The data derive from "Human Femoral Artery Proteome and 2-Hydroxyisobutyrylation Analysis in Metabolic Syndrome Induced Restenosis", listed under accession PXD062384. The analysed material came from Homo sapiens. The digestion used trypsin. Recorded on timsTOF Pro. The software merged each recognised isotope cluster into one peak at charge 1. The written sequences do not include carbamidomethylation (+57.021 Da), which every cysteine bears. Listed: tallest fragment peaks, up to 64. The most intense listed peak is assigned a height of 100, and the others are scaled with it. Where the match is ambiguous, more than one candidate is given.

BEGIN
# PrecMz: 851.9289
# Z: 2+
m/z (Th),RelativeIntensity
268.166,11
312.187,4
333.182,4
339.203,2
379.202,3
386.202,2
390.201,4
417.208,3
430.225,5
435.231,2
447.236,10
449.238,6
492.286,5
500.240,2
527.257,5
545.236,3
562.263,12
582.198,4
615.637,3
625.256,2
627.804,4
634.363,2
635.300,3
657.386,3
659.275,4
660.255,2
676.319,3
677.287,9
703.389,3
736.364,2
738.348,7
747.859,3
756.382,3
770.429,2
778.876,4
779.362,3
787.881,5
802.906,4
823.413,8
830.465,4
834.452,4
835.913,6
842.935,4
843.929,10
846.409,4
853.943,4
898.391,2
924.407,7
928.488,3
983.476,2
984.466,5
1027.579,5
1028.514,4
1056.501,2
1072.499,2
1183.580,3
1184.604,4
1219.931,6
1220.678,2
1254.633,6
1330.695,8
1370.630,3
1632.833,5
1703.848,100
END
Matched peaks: y3 +YHK (447.236), y4 +N(deam) (562.263), y7 +AVN (846.409), y8 +H (983.476), y10 +LS (1183.580), y11 +A (1254.633), y11 2+ (627.804), b4 (449.238), b9 (928.488), b14 2+ (778.876), y4-NH3 (545.236), y5-NH3 (659.275), b3-H2O (268.166), parent-H2O 2+ (842.935)
Putative IDs:
- ATLYALSHAVNN(deam)YHK: 0.98
Modifications: deamidation on N12
Share of listed intensity explained: 21%
Backbone bonds with an ion: 8 of 14
Species: Homo sapiens